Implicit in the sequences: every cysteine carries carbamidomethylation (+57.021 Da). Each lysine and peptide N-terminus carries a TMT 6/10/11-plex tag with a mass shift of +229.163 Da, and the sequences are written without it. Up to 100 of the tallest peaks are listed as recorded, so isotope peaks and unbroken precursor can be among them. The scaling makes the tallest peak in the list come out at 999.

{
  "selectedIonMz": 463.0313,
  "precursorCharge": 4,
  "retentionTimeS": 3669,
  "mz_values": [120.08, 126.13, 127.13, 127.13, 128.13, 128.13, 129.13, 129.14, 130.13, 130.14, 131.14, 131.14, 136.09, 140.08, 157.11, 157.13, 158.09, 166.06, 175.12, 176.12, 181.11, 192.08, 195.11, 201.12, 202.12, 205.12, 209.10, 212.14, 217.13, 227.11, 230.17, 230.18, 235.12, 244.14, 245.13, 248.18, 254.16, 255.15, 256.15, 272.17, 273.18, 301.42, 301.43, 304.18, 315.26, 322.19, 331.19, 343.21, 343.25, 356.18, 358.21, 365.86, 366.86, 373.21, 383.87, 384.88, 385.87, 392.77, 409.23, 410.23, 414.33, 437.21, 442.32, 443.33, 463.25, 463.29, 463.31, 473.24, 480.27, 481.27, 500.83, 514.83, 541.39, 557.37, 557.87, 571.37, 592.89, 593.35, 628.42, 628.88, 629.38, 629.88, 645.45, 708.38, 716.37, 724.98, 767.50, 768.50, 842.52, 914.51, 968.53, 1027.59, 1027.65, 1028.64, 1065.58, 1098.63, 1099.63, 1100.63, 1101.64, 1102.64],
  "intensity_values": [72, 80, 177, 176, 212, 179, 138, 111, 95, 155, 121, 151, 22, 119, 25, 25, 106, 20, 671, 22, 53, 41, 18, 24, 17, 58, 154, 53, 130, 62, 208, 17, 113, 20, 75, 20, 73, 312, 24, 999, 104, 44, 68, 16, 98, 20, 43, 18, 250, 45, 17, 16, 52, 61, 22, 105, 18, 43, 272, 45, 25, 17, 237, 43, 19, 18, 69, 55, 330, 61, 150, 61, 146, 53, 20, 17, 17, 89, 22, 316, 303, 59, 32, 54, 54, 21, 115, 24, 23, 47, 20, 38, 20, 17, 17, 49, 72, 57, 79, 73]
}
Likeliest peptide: LVVSRPFLDLAHPR [99%]
Theoretical neutral mass: 1848.0937 Da
Intensity explained: 80%
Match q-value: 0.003
Protein: ATP-binding cassette sub-family D member 3 (Abcd3, P55096)
Observed mass: 1848.096 Da
Cleavage: one end was not made by the enzyme
Labelled peaks:
175.12 → y1
272.17 → y2
409.23 → y3
205.12 → y3++
480.27 → y4
593.35 → y5
708.38 → y6
968.53 → y8
1065.58 → y9
343.25 → b1
442.32 → b2
541.39 → b3
628.42 → b4
392.77 → b5++
514.83 → b7++
571.37 → b8++
628.88 → b9++
157.11 → y1-H2O
158.09 → y1-NH3
254.16 → y2-H2O
255.15 → y2-NH3
767.50 → b5-NH3
315.26 → a1
414.33 → a2
181.11 → int. AH-CO
209.10 → int. AH
217.13 → int. PF-CO
235.12 → int. HP
244.14 → int. SR
245.13 → int. PF
322.19 → int. LAH
343.21 → int. VSR
358.21 → int. PFL
437.21 → int. DLAH
473.24 → int. PFLD
120.08 → imm(F)
230.17 → intact tag
126.13 → reporter
127.13 → reporter
127.13 → reporter
128.13 → reporter
128.13 → reporter
129.13 → reporter
129.14 → reporter
130.13 → reporter
130.14 → reporter
131.14 → reporter
131.14 → reporter
176.12 → y1 M+1
256.15 → y2-NH3 M+1
273.18 → y2 M+1
410.23 → y3 M+1
443.33 → b2 M+1
481.27 → y4 M+1
629.38 → b9++ M+1
629.88 → b9++ M+2
768.50 → b5-NH3 M+1

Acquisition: Sample source (organism): Mus musculus. Conditions of this sample: run type: fraction series; material: hippocampus; time: 12 months of age; extract: RIPA-insoluble fraction (8 M urea, 2% SDS); tmt mix: wild type and N40K transgenic; fraction: 36. For digestion, trypsin was used. Instrument: Q Exactive HF, HCD.